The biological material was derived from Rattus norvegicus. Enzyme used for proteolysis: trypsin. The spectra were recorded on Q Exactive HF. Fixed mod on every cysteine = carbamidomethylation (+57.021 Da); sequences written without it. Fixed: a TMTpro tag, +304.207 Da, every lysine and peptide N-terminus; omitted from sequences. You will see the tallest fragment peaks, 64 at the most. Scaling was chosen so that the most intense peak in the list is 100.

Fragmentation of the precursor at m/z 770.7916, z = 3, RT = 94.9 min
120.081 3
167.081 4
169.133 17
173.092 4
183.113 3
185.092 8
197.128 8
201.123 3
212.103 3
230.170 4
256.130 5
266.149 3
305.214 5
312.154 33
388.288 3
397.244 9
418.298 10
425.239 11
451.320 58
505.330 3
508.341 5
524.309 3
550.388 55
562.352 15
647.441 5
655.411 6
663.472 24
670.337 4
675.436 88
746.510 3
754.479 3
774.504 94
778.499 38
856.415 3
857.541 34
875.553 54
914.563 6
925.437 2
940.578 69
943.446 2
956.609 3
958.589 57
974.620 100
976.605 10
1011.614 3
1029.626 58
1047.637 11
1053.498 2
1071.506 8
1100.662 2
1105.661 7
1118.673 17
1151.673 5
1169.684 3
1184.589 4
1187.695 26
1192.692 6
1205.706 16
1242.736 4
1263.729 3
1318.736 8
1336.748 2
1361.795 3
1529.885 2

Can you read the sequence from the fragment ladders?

Precursor record: m/z 770.7916 | charge 3+ | neutral mass 2309.353 Da.

Reading the y ions from the C-terminus, with water plus a proton (19.018) as the start:
y1 451.320: +432.302 = K(+304.21)
y2 550.388: +99.068 = V
y3 663.472: +113.084 = L/I
y4 778.499: +115.027 = D
y6 974.620: +196.121 = a gap (could be P + V, in either order)
y7 1105.661: +131.041 = M
y8 1192.692: +87.031 = S
y9 1263.729: +71.037 = A
The gap from the last y ion to the whole peptide (MH+) is 1046.63, which corresponds to a stretch of undetermined residues

b ions, from the N-terminus, starting at a proton (1.007):
b1 418.298: +417.291 = L/I with the terminal +304.21
b2 505.330: +87.032 = S
b3 562.352: +57.022 = G
b4 675.436: +113.084 = L/I
b5 774.504: +99.068 = V
b6 875.553: +101.049 = T
b7 976.605: +101.052 = T
b8 1047.637: +71.032 = A
b9 1118.673: +71.036 = A
b10 1205.706: +87.033 = S
b11 1336.748: +131.042 = M

Result: LSGLVTTAASM<196.121>DLVK, incomplete where a mass is shown. Each L may be isoleucine.

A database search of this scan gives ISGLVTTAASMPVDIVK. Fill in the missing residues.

Gap 196.121 -> PV (196.121)
Its calculated mass is 2309.353 Da, and the precursor gives 2309.353.

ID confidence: 99%
Peak annotations:
974.620 → y6
774.504 → b5
675.436 → b4
451.320 → y1
1029.626 → b8-H2O
958.589 → b7-H2O
550.388 → y2
875.553 → b6
778.499 → y4
857.541 → b6-H2O
312.154 → int. PVD
1187.695 → b10-H2O
663.472 → y3
1118.673 → b9
169.133 → int. PV-CO
1205.706 → b10
562.352 → b3
1047.637 → b8
425.239 → int. PVDI
976.605 → b7
418.298 → b1
1318.736 → b11-H2O
197.128 → int. PV
1105.661 → y7
1192.692 → y8
647.441 → a4
305.214 → tag ion
173.092 → int. TA
1263.729 → y9
505.330 → b2
524.309 → int. PVDIV
746.510 → a5
956.609 → y6-H2O
201.123 → int. VT
183.113 → int. VT-H2O
1336.748 → b11
1100.662 → b9-H2O